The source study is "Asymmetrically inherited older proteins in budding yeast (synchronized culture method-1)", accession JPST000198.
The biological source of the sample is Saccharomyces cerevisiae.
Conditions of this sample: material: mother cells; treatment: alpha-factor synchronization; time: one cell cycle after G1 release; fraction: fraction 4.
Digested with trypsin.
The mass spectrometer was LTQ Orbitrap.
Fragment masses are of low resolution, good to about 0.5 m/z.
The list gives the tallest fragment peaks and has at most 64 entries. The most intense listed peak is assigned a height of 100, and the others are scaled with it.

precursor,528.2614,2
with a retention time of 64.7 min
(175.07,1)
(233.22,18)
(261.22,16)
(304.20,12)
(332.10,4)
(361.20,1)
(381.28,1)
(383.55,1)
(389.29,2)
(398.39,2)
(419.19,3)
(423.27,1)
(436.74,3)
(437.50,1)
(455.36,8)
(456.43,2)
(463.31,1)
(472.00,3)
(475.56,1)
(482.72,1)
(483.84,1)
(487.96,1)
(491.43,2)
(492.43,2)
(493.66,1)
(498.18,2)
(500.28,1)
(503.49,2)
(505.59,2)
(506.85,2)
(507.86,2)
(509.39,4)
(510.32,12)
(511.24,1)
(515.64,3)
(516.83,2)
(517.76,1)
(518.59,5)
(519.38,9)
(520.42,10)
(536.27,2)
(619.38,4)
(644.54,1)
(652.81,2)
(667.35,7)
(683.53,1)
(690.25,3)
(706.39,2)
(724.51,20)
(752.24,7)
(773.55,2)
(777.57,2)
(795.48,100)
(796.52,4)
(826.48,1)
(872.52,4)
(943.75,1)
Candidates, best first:
- FIAGFTDER (prob. 99%)
Calculated monoisotopic mass: 1054.5084 Da
Precursor error: -0.1 ppm
Cleavages seen: 6 of 8
Source protein: Deoxyribonuclease Tat-D (YBL055C, P34220)
Residues: 241-249
Species: Saccharomyces cerevisiae
Residues the ladder does not order: F1-I2, E8-R9
Peak annotations:
419.19	y3
520.42	y4
667.35	y5
724.51	y6
795.48	y7
261.22	b2
332.10	b3
752.24	b7
619.38	b6-H2O
233.22	a2
304.20	y2 or a3
519.38	precursor-H2O^2
796.52	y7 M+1